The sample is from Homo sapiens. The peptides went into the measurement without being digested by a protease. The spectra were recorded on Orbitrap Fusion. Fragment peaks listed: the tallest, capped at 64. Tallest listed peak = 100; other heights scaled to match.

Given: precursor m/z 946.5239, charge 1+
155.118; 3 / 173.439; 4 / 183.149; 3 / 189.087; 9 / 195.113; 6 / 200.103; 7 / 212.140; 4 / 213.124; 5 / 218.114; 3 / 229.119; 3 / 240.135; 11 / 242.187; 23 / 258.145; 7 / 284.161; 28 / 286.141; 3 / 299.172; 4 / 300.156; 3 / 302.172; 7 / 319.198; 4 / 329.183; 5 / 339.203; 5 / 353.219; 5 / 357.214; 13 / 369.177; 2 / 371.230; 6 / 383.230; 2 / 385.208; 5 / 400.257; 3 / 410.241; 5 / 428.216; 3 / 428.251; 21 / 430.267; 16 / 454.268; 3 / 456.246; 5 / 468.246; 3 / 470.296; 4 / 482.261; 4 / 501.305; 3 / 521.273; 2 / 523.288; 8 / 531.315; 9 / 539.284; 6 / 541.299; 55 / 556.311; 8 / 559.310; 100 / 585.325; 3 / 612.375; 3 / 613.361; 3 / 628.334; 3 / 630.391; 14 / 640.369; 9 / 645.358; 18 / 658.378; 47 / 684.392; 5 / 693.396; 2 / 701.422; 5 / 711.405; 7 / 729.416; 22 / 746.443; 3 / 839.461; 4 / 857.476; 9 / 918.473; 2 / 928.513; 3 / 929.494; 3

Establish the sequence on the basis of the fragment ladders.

The precursor, m/z 946.5239 with charge state 1+, has neutral mass 945.517 Da.

b ladder as read from the N-terminus, with a proton (1.007) as the base:
b2 189.087: +188.080 = possibly G + M, or S + T (order not shown)
b3 302.172: +113.085 = L/I
b4 430.267: +128.095 = K
b5 559.310: +129.043 = E
b6 658.378: +99.068 = V
b7 729.416: +71.038 = A
b8 857.476: +128.060 = Q
Between the last b ion and the whole peptide (MH+ - H2O): 71.04 = A

Partial sequence: {188.080}LKEVAQA. L stands for leucine or isoleucine, which have the same mass.

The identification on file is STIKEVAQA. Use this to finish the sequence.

The gap of 188.080 is ST, calculated 188.080.
Its calculated mass is 945.513 Da, and the precursor gives 945.517.

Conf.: almost certain, 99%
Fragment annotation:
  189.087 b2
  200.103 y2-H2O
  218.114 y2
  229.119 int. EV
  240.135 int. KE-H2O
  242.187 int. IK
  258.145 int. KE
  299.172 int. VAQ
  300.156 int. EVA
  302.172 b3
  339.203 int. KEV-H2O
  353.219 int. IKE-H2O
  357.214 int. KEV
  371.230 int. IKE
  428.216 int. EVAQ
  428.251 int. KEVA
  430.267 b4
  470.296 int. IKEV
  531.315 a5
  541.299 b5-H2O
  559.310 b5
  628.334 y6-NH3
  640.369 b6-H2O
  645.358 y6
  658.378 b6
  701.422 a7
  711.405 b7-H2O
  729.416 b7
  839.461 b8-H2O
  857.476 b8
  928.513 p-H2O
  929.494 p-NH3